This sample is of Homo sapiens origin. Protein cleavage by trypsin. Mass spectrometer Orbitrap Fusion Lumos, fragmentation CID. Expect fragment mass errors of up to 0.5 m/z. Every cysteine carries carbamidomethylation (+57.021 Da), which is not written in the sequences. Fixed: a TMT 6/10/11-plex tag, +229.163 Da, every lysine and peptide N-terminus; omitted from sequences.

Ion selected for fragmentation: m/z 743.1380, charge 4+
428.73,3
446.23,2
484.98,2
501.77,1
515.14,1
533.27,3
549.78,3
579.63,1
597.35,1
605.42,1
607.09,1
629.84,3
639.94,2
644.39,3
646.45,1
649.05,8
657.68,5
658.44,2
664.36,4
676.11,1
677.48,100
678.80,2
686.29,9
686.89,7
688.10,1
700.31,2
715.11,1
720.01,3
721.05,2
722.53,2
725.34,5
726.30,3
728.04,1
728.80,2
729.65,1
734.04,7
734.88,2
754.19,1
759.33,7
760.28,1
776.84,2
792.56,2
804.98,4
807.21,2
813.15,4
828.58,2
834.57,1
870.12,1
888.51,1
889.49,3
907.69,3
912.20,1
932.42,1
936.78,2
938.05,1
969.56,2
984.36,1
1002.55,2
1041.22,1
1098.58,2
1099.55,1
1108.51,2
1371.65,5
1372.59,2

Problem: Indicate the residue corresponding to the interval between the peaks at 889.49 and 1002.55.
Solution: Difference 113.06, in line with leucine or isoleucine (L/I) (residue mass 113.08).

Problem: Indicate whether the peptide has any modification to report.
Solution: Nope.

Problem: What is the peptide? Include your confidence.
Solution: DGLEDPLEDTGLVQQQLDQLSTIGR
Probability correct: 99%

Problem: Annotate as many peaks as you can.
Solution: [(533.27, "y5"), (629.84, "y11++"), (644.39, "b4"), (677.48, "b11-H2O++"), (686.29, "b11++"), (734.04, "b12-H2O++"), (759.33, "b5"), (760.28, "b5 isotope"), (792.56, "b13++"), (889.49, "y8"), (1002.55, "y9"), (1098.58, "b8"), (1099.55, "b8 isotope"), (1371.65, "b11"), (1372.59, "b11 isotope")]

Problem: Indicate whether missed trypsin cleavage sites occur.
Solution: It has none.

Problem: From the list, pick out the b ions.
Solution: b4, b5, b8, b11 and b13.